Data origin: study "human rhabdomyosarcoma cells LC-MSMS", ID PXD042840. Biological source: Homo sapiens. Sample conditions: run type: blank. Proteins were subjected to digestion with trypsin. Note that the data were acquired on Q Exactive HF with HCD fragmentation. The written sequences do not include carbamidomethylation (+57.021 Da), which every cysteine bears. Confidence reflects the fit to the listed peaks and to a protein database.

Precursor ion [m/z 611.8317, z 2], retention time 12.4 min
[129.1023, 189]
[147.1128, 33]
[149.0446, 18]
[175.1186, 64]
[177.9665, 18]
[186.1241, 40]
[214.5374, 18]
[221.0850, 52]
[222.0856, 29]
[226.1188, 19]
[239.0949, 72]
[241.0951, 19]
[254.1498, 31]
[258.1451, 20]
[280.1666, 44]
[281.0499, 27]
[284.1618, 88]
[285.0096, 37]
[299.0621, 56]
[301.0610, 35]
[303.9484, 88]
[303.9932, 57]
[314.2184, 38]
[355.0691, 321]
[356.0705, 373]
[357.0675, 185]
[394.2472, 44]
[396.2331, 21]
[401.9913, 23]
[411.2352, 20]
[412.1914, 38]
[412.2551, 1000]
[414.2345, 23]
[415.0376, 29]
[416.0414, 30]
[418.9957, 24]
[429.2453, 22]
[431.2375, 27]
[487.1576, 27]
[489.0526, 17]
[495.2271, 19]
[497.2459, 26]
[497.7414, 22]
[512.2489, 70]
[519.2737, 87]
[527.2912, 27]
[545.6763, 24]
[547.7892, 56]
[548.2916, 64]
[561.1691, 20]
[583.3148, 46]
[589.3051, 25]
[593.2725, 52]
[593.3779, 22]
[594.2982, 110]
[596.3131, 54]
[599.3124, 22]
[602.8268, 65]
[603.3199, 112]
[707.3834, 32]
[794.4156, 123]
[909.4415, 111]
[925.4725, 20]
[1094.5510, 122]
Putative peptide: KGKDSLYAQGR (confidence 0.99)
Modifications: none | Mass error: +1.8 ppm | Intensity explained: 24% | Cleavages seen: 8 of 10 | From protein: Ribosomal protein eL42-like (RPL36AL, Q969Q0) | Stretches of unproven order: A8-G10
What each peak is: y1 at 175.1186 | b2 at 186.1241 | b3 at 314.2184 | b4-H2O at 411.2352 | b4 at 429.2453 | y4 at 431.2375 | y9++ at 519.2737 | y10++ at 547.7892 | y10++ iso1 at 548.2916 | y5 at 594.2982 | parent-H2O++ at 602.8268 | parent-NH3++ at 603.3199 | y6 at 707.3834 | y7 at 794.4156 | y8 at 909.4415 | y10 at 1094.5510